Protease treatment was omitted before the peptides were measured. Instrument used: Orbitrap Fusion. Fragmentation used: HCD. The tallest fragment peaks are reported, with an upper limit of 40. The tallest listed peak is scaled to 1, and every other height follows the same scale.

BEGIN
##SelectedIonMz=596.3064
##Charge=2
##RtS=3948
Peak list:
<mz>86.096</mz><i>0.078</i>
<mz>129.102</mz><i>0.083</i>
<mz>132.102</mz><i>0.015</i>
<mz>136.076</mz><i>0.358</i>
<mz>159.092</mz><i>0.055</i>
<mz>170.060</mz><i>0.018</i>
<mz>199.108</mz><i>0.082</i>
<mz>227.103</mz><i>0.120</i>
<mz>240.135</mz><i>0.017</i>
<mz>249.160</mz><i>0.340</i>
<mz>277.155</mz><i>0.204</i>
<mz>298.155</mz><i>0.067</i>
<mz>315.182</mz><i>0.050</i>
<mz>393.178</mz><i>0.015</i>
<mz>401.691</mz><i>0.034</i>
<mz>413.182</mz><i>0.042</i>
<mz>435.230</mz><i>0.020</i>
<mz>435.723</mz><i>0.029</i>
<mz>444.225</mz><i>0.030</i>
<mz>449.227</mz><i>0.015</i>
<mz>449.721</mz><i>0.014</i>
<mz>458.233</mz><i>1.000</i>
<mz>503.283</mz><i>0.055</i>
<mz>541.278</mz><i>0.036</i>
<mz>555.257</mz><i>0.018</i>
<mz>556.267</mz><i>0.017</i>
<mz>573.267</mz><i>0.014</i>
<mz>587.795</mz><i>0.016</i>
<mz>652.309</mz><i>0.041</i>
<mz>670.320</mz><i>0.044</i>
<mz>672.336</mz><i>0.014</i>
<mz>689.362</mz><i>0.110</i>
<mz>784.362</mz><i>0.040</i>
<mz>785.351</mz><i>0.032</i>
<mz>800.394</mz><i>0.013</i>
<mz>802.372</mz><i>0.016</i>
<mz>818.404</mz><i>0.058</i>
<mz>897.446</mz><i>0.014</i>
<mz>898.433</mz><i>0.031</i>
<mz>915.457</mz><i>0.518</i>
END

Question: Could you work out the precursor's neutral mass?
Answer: By the relation M = (m/z − 1.00728) × 2, M is 1190.598 Da.

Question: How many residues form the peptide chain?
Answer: Peptide length = 9 residues.

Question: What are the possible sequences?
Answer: YLPEWKENI
Assignment confidence: 99%

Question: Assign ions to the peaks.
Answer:
86.10 imm. L/I
132.10 y(1)
136.08 imm. Y
159.09 imm. W
199.11 int(PE-CO)
227.10 int(PE)
249.16 a(2)
277.16 b(2)
315.18 int(WK)
413.18 int(PEW)
444.23 int(EWK)
449.23 y(7)-H2O²⁺
449.72 y(7)-NH3²⁺
458.23 y(7)²⁺
503.28 y(4)
541.28 int(PEWK)
573.27 int(EWKE)
587.80 prec-NH3²⁺
670.32 int(PEWKE)
672.34 y(5)-NH3
689.36 y(5)
784.36 int(PEWKEN)
800.39 b(6)-NH3
818.40 y(6)
897.45 y(7)-H2O
898.43 y(7)-NH3
915.46 y(7)